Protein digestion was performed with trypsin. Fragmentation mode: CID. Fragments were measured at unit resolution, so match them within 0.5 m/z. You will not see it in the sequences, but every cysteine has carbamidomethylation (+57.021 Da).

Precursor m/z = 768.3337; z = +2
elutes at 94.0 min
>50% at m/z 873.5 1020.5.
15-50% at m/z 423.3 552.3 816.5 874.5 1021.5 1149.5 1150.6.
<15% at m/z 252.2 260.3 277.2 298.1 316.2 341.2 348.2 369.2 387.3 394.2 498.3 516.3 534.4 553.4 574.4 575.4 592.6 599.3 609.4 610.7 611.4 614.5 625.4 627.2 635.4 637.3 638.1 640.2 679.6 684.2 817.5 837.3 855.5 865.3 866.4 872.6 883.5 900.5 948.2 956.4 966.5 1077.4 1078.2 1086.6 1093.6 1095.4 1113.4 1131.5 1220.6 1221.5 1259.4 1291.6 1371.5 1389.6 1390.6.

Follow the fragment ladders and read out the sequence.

The precursor ion (m/z 768.3337, charge 2+) has a neutral mass of 1534.653 Da.

y series, C-terminal residue first, counted from water plus a proton (19.018):
y2 260.3: +241.3 = perhaps K/Q + L/I (order unknown)
y3 423.3: +163.0 = Y
y4 552.3: +129.0 = E
y6 816.5: +264.2 = perhaps T + Y (order unknown)
y7 873.5: +57.0 = G
y8 1020.5: +147.0 = a gap consistent with F, or M(+15.99)
y9 1149.5: +129.0 = E
y10 1220.6: +71.1 = A
y11 1291.6: +71.0 = A
Spacing between the final y ion and MH+: 244.1 = perhaps D + E, or F + P, or L/I + M, or M(+15.99) + P (order unknown)

The b ladder begins at 1.007 (a proton) and is read from the N-terminus:
b? 316.2: +315.2 = perhaps E + W (order unknown)
b? 387.3: +71.1 = A
b? 516.3: +129.0 = E
b? 883.5: +367.2 = an unread stretch
b? 1113.4: +229.9 = perhaps D + D, or E + T, or M + V (order unknown)
b? 1389.6: +276.2 = perhaps E + F, or E + M(+15.99), or L/I + Y (order unknown)
Difference between MH+ less water and the last b ion: 128.0 = K/Q

From b 883.5, y 816.5 and the neutral mass: 163.3 = Y
From b 883.5, y 552.3 and the neutral mass: 100.9 = T
From b 1389.6, y 260.3 and the neutral mass: 113.2 = L/I

These steps get as far as <244.1>AAE<147.0>GYTEYL(K/Q), leaving the gaps open. Read L as L or I.

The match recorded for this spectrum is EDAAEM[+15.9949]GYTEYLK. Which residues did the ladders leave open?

Gap 244.1 -> ED (244.070)
Gap 147.0 -> M[+15.9949] (147.035)
Total: 1534.650 Da calculated, 1534.653 Da from the precursor.

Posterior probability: 99%
Fragment matches: 260.3 (y2), 298.1 (b3-H2O), 316.2 (b3), 369.2 (b4-H2O), 387.3 (b4), 423.3 (y3), 498.3 (b5-H2O), 516.3 (b5), 534.4 (y4-H2O), 552.3 (y4), 553.4 (y4 iso1), 575.4 (y9 2+), 610.7 (y10 2+), 635.4 (y5-H2O), 816.5 (y6), 817.5 (y6 iso1), 855.5 (y7-H2O), 865.3 (b8-H2O), 866.4 (b8-H2O iso1), 873.5 (y7), 874.5 (y7 iso1), 883.5 (b8), 956.4 (a9), 966.5 (b9-H2O), 1020.5 (y8), 1021.5 (y8 iso1), 1095.4 (b10-H2O), 1113.4 (b10), 1131.5 (y9-H2O), 1149.5 (y9), 1150.6 (y9 iso1), 1220.6 (y10), 1221.5 (y10 iso1), 1291.6 (y11), 1371.5 (b12-H2O), 1389.6 (b12), 1390.6 (b12 iso1)